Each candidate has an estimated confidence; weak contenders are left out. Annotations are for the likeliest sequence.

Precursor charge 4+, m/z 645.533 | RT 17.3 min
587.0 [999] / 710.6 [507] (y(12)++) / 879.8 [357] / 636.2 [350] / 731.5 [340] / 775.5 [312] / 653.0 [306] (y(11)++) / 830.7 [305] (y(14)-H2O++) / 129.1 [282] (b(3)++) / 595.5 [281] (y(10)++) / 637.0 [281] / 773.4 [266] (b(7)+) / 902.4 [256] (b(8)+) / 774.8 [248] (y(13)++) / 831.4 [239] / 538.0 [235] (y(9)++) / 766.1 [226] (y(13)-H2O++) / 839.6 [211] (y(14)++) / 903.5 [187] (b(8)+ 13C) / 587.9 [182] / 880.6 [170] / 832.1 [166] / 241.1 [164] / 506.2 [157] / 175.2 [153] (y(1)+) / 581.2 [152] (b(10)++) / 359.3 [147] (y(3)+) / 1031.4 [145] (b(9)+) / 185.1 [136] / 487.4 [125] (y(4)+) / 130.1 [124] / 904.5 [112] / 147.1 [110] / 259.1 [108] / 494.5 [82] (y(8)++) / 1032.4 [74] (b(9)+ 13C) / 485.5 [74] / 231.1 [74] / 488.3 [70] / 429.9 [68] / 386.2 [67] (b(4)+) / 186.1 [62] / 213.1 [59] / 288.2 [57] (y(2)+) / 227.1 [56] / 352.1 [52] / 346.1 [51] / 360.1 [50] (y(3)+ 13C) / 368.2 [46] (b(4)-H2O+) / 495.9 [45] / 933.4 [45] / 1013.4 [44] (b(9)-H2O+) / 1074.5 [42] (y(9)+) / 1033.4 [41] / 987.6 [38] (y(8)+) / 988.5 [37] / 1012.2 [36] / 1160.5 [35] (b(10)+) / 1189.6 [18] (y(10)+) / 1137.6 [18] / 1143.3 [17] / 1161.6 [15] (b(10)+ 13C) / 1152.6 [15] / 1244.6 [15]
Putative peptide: KGAEEEEEEEDDDSEEEIKAIR
ID confidence: confident
Theoretical neutral mass: 2578.1042 Da
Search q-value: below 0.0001
Neutral mass: 2578.103 Da
Order taken from the database: K1-A3, E15-I18

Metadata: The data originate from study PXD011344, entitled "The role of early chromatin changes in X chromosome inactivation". Taxon: Mus musculus. Sample conditions: strain: TX1072 female embryonic stem cell line or derived clone; material: embryonic stem cell nuclear extract; extract: anti-FLAG immunoprecipitation, on-bead digest. The digesting enzyme was trypsin. MS instrument: Orbitrap Fusion | fragmentation: HCD. Fragment masses are of low resolution, good to about 0.5 m/z.